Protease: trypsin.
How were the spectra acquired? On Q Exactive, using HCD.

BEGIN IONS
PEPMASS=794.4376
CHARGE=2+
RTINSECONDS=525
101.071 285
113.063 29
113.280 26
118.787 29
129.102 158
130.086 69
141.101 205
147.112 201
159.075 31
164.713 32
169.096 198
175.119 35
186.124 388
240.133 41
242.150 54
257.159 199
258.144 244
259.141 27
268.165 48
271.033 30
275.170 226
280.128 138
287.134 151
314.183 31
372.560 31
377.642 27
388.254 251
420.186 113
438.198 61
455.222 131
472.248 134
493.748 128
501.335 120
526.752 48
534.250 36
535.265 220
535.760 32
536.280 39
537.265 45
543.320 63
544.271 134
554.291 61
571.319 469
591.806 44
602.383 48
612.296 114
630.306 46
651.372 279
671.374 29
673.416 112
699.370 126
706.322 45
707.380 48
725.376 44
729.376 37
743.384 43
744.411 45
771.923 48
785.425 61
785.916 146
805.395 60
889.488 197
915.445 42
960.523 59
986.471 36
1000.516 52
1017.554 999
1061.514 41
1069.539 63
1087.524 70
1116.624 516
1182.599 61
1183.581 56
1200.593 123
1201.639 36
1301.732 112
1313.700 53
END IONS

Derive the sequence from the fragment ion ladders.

Charge 2+ and m/z 794.4376 put the neutral mass of the precursor at 1586.861 Da.

y series, reading in from the C-terminus, initial value water plus a proton (19.018):
y1 147.112: +128.094 = K
y2 275.170: +128.058 = Q
y3 388.254: +113.084 = L/I
y4 501.335: +113.081 = L/I
y5 602.383: +101.048 = T
y6 673.416: +71.033 = A
y8 889.488: +216.072 = perhaps D + T, or E + S (order unknown)
y9 960.523: +71.035 = A
y10 1017.554: +57.031 = G
y11 1116.624: +99.070 = V
y12 1301.732: +185.108 = K(+57.02)
How far from the last y ion to MH+? 286.14 = a gap of unknown composition

The b series is read from the N-terminus and starts from a proton (1.007):
b2 159.075: +158.068 = perhaps A + S, or G + T (order unknown)
b3 287.134: +128.059 = Q
b4 472.248: +185.114 = K(+57.02)
b5 571.319: +99.071 = V
b 699.370: +128.051 = perhaps Q, or A + G (order unknown)
b 915.445: +216.075 = perhaps D + T, or E + S (order unknown)
b 986.471: +71.026 = A
b 1087.524: +101.053 = T
b 1313.700: +226.176 = maybe L/I + L/I
Last b ion to MH+ minus water: 256.16 = perhaps K + Q (order unknown)

These steps get as far as [gap 158.068]QK(cam)VGA[gap 216.075]ATLLQK, leaving the gaps open. L stands for leucine or isoleucine, which have the same mass.

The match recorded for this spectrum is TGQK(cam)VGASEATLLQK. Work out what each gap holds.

158.068: TG, 158.069 by calculation
216.075: SE, 216.075 by calculation
Its calculated mass is 1586.863 Da, and the precursor gives 1586.861.

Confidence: 0.90
Identified fragments: imm. Q = 101.07; y1-H2O = 129.10; y1-NH3 = 130.09; y1 = 147.11; b2 = 159.08; int. LQ = 242.15; y2-H2O = 257.16; y2-NH3 = 258.14; a3 = 259.14; y2 = 275.17; b3 = 287.13; int. QK(cam) = 314.18; y3 = 388.25; b4-NH3 = 455.22; b4 = 472.25; b10(2+) = 493.75; y4 = 501.34; b11-H2O(2+) = 535.27; b11-NH3(2+) = 535.76; a5 = 543.32; b11(2+) = 544.27; b5-NH3 = 554.29; b5 = 571.32; b12-H2O(2+) = 591.81; y5 = 602.38; y12(2+) = 651.37; y6 = 673.42; b7 = 699.37; precursor-H2O(2+) = 785.43; precursor-NH3(2+) = 785.92; y8 = 889.49; b9 = 915.45; y9 = 960.52; b10 = 986.47; y10-NH3 = 1000.52; y10 = 1017.55; b11-H2O = 1069.54; b11 = 1087.52; y11 = 1116.62; b12-H2O = 1182.60; b12-NH3 = 1183.58; y12 = 1301.73; b13 = 1313.70